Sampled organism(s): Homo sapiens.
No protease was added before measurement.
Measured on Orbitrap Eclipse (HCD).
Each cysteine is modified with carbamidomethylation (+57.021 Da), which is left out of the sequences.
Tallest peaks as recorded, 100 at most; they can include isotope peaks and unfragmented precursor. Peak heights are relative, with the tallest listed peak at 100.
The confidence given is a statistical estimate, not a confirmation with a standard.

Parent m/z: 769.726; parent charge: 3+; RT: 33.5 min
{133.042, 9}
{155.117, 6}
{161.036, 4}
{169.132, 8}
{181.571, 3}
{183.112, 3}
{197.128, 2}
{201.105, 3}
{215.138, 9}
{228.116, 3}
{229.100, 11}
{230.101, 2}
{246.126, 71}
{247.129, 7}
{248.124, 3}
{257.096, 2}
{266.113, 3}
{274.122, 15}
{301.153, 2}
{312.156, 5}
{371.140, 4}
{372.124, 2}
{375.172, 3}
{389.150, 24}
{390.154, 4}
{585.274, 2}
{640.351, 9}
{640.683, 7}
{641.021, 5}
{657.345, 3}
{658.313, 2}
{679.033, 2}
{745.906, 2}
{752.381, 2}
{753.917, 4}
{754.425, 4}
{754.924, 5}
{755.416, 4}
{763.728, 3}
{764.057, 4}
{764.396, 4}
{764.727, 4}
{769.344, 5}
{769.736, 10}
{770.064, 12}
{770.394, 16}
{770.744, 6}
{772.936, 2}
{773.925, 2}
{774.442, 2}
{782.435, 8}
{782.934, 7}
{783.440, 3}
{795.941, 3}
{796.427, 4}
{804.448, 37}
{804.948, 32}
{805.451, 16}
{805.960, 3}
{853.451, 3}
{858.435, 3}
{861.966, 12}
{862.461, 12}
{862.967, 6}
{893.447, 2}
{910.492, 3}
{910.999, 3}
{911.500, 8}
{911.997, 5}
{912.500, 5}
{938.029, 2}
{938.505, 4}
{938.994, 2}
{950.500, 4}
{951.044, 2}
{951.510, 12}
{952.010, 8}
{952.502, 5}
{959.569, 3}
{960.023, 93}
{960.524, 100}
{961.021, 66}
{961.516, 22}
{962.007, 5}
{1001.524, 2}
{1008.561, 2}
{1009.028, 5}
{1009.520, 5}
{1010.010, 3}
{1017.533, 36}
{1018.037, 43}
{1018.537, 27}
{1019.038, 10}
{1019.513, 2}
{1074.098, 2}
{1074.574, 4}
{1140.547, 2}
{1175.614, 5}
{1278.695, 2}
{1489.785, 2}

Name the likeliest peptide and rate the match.
CLDPVDTPNPTRRKPGKCPV (firm)

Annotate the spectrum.
y2 215.138, y3 375.172, y6 657.345, y13++ 753.917, y14++ 804.448, y15++ 861.966, y16++ 911.500, y17++ 960.023, y17+++ 640.351, y18++ 1017.533, y19++ 1074.098, b2 274.122, b3 389.150, b5 585.274, y2-H2O 197.128, y11-NH3 1278.695, y13-NH3 1489.785, y14-NH3++ 795.941, y15-NH3++ 853.451, y17-NH3++ 951.510, y18-NH3++ 1009.028, b3-H2O 371.140, a1 133.042, a2 246.126, p-H2O+++ 763.728, p+++ 769.736, int(DPV) 312.156, a2 M+1 247.129, b3 M+1 390.154, y17+++ M+1 640.683, y17+++ M+2 641.021, y13++ M+1 754.425, y13++ M+2 754.924, p-H2O+++ M+1 764.057, p-H2O+++ M+2 764.396, p-H2O+++ M+3 764.727, p+++ M+1 770.064, p+++ M+2 770.394, y14++ M+1 804.948, y14++ M+2 805.451, y15++ M+1 862.461, y15++ M+2 862.967, y16++ M+1 911.997, y16++ M+2 912.500, y17-NH3++ M+1 952.010, y17++ M+1 960.524, y17++ M+2 961.021, y17++ M+3 961.516, y18++ M+1 1018.037, y18++ M+2 1018.537, y18++ M+3 1019.038